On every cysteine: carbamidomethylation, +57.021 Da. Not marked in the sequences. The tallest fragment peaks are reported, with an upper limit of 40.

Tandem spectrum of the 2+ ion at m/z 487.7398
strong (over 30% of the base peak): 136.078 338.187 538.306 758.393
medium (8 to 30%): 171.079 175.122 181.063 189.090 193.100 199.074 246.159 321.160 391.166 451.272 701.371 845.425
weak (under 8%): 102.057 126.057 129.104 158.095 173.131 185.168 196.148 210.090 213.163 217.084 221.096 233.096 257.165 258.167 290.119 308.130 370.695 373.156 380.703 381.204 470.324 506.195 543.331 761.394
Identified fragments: 175.122: y1+, 338.187: y2+, 451.272: y3+, 538.306: y4+, 701.371: y5+, 758.393: y6+, 845.425: y7+, 217.084: b2+, 158.095: y1-NH3+, 321.160: y2-NH3+, 370.695: y6-H2O++, 199.074: b2-H2O+, 506.195: b5-H2O+, 102.057: a1+, 189.090: a2+, 193.100: int(GY-CO), 221.096: int(GY), 290.119: int(SGY-H2O), 308.130: int(SGY), 136.078: immonium Y
Possible identities:
* ESGYSIYR (0.99)
PTMs: none; Elemental formula: C43H63N11O15; Precursor mass error: +14.9 ppm; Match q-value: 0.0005; Protein match: Uncharacterized protein (BTBSAS_30072, A0A1D2K4H5); Position in protein: 67-74

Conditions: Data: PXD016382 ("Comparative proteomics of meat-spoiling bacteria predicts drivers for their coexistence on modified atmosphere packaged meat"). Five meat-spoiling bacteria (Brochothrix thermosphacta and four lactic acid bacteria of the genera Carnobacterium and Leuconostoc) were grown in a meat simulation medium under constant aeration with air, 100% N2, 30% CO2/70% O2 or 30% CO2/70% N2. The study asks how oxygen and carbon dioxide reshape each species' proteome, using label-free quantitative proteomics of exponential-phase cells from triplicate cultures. Sample conditions: material: bacterial cells; medium: meat simulation medium; time: exponential growth phase. Peptides were produced with trypsin as the protease. Instrument = Q Exactive HF-X; fragmentation = HCD.